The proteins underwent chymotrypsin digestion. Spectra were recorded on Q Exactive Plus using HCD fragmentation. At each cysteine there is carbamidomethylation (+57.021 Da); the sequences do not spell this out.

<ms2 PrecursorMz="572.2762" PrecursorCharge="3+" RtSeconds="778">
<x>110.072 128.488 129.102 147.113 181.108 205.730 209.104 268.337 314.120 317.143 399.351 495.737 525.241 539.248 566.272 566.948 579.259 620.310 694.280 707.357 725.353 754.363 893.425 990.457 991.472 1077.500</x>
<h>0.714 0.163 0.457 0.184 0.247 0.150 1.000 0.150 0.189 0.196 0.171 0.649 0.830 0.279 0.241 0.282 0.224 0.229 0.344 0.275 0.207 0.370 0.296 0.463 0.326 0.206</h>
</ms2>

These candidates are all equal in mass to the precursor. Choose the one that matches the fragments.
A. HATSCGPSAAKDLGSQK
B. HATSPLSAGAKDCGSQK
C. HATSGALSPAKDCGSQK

HATSGALSPAKDCGSQK, option C. Ion matches (b and y): 2 for A, 5 for B and 11 for C.

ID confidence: 0.99
Matched peaks:
mz,ion
147.113,y1 +K
579.259,y5
694.280,y6 +D
893.425,y8 +AK
990.457,y9 +P
495.737,y9++
1077.500,y10 +S
539.248,y10++
209.104,b2 +HA
525.241,b6
725.353,b8 +LS
129.102,y1-H2O
620.310,b7-H2O
707.357,b8-H2O
181.108,a2
566.272,p-H2O+++
317.143,int(ATSG)
110.072,immonium H